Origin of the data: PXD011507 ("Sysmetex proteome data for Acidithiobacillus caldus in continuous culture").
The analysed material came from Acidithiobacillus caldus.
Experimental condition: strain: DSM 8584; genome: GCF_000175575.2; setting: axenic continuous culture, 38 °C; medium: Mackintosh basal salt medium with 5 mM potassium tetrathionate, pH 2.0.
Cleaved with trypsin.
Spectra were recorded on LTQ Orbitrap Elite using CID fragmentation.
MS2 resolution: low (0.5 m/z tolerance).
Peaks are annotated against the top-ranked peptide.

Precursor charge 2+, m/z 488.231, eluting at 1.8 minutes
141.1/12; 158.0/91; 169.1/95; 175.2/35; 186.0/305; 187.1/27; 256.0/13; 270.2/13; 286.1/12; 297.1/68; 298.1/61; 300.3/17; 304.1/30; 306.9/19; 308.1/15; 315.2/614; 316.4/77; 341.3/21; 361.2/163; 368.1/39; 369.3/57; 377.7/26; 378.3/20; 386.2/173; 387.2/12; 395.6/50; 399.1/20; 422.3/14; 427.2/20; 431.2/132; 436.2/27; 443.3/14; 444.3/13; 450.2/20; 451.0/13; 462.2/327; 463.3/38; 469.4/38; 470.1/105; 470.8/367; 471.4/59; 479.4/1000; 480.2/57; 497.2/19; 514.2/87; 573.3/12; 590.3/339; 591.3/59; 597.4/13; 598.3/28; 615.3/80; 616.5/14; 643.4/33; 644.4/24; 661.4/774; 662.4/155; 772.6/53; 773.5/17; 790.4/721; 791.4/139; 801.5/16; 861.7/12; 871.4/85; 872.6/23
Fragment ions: 175.2 -> y1 +R, 304.1 -> y2 +E, 361.2 -> y3 +G, 462.2 -> y4 +T, 590.3 -> y5 +Q, 661.4 -> y6 +A, 790.4 -> y7 +E, 395.6 -> y7++, 431.2 -> y8++ +A, 186.0 -> b2 +NA, 315.2 -> b3 +E, 386.2 -> b4 +A, 514.2 -> b5 +Q, 615.3 -> b6 +T, 643.4 -> y6-H2O, 169.1 -> b2-NH3, 297.1 -> b3-H2O, 368.1 -> b4-H2O, 369.3 -> b4-NH3, 598.3 -> b6-NH3, 158.0 -> a2 or y1-NH3, 479.4 -> prec-H2O++, 387.2 -> b4 iso1, 463.3 -> y4 iso1, 591.3 -> y5 iso1, 616.5 -> b6 iso1, 662.4 -> y6 iso1, 791.4 -> y7 iso1
Candidates:
1. NAEAQTGER (confidence 0.99)
PTMs: none; Formula: C37H62N14O17; Explained intensity: 80%; From protein: Ribulose bisphosphate carboxylase large chain (cbbL, A0A1E7YS71); Position in protein: 219-227; Observed mass: 974.447 Da; Order not fixed by the main ion series: none